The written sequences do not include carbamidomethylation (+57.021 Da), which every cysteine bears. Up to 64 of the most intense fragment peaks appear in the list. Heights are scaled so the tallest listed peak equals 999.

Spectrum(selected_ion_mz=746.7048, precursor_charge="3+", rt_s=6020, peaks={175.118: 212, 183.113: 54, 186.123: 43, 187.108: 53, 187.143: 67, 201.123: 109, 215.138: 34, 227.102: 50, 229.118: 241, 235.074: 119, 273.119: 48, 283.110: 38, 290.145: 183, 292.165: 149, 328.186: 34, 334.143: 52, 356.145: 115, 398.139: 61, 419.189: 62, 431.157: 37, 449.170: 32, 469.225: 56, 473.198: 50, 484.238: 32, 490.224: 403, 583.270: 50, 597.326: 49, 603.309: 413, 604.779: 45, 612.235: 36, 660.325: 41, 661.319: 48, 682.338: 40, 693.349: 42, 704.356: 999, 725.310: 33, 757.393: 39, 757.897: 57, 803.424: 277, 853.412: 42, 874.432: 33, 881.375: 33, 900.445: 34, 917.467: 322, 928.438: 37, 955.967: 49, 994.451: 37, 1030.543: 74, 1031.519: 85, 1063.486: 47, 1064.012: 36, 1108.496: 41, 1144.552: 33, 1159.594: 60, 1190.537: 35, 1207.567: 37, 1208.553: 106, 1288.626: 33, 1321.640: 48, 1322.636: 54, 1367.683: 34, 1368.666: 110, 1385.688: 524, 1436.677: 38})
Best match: LDVSM(ox)YKPEELNVTIAEDR, 0.99
PTMs: oxidation on M5; Formula: C96H156N24O35S; Calculated monoisotopic mass: 2237.0886 Da; Explained intensity: 89%; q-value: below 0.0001; Species: Mytilus edulis; Precursor neutral mass: 2237.093 Da; Order not shown by the fragments: L1-D2, S4-Y6
What each peak is:
m/z 704.356: y6
m/z 1385.688: y12
m/z 603.309: y5
m/z 490.224: y4
m/z 917.467: y8
m/z 803.424: y7
m/z 229.118: b2
m/z 175.118: y1
m/z 290.145: y2
m/z 292.165: internal-YK
m/z 235.074: internal-SM(ox)
m/z 356.145: internal-PEE
m/z 1368.666: y12-17
m/z 201.123: a2
m/z 1208.553: b10
m/z 1030.543: y9
m/z 187.143: internal-TI-28
m/z 419.189: y3
m/z 398.139: internal-SM(ox)Y
m/z 1159.594: y10
m/z 757.897: y13^2+ isotope
m/z 469.225: internal-PEEL
m/z 1322.636: b11 isotope
m/z 187.108: internal-VS
m/z 334.143: internal-VSM(ox)
m/z 227.102: internal-PE
m/z 583.270: internal-PEELN
m/z 473.198: y4-17
m/z 955.967: y16^2+
m/z 1321.640: b11
m/z 661.319: b11^2+
m/z 273.119: y2-17
m/z 604.779: b10^2+
m/z 853.412: b7
m/z 693.349: y12^2+
m/z 682.338: internal-PEELNV
m/z 757.393: y13^2+
m/z 1190.537: b10-18
m/z 215.138: internal-TI
m/z 900.445: y8-17
m/z 1367.683: y12-18
m/z 328.186: b3
m/z 725.310: b6
m/z 1288.626: y11
m/z 1144.552: b10-64
m/z 484.238: internal-KPEE
m/z 449.170: internal-DVSM(ox)

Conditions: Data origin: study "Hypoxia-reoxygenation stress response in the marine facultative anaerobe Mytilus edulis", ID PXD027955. The sample was sourced from Mytilus edulis. Sample details: material: digestive gland mitochondria; extract: phosphoprotein enrichment; treatment: hypoxia-reoxygenation (10 min anoxia, 15 min reoxygenation). Proteins were proteolysed with trypsin. Instrument for these spectra: Q Exactive.